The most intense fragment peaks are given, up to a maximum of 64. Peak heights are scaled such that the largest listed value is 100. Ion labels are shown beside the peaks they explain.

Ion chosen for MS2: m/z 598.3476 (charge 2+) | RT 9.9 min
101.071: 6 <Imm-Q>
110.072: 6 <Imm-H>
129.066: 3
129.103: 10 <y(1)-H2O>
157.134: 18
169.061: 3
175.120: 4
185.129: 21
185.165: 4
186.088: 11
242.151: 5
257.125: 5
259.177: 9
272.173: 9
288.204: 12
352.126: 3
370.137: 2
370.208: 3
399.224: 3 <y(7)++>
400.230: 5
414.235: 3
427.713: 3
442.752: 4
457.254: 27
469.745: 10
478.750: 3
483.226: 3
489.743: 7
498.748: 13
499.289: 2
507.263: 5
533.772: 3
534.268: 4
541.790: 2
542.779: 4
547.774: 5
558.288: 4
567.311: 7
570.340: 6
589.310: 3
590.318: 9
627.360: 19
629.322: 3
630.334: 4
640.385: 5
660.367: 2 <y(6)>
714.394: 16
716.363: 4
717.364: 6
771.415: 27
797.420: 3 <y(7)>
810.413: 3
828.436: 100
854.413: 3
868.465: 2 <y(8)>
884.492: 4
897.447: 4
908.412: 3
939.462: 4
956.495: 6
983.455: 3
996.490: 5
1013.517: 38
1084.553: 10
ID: LTLAHSQQGLK
Certainty: 90%
Formula: C52H90N16O16 | Monoisotopic mass: 1194.6721 Da | Precursor mass error: +7.2 ppm | Explained intensity: 6% | Backbone bonds with an ion: 3 of 10 | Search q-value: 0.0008 | From protein: serine-type D-Ala-D-Ala carboxypeptidase (DEACI_2598, A0A8S0XXT2) | Protein positions: 328-338 | Observed mass: 1194.681 Da
Another precursor seems to contribute: LAGQGGSGLGGAPR, 2+, precursor 599.32. Ions: y(1) 175.120, b(2) 185.129, b(3) 242.151, y(2) 272.173, b(4) 370.208, y(4) 400.230, y(5) 457.254, y(7) 627.360, y(8) 714.394, y(9) 771.415, y(10) 828.436, y(11) 956.495, y(12) 1013.517, y(13) 1084.553

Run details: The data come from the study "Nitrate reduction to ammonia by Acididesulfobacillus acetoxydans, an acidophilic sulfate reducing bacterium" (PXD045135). The sample analysed here came from Acididesulfobacillus acetoxydans. The sample: strain: DSM 29876; material: cells; medium: anoxic basal medium with glycerol and yeast extract; time: mid-exponential phase; treatment: nitrate as electron acceptor (20 mM nitrate). Enzyme: trypsin. Instrument used: Orbitrap Exploris 480. Fragmentation used: HCD.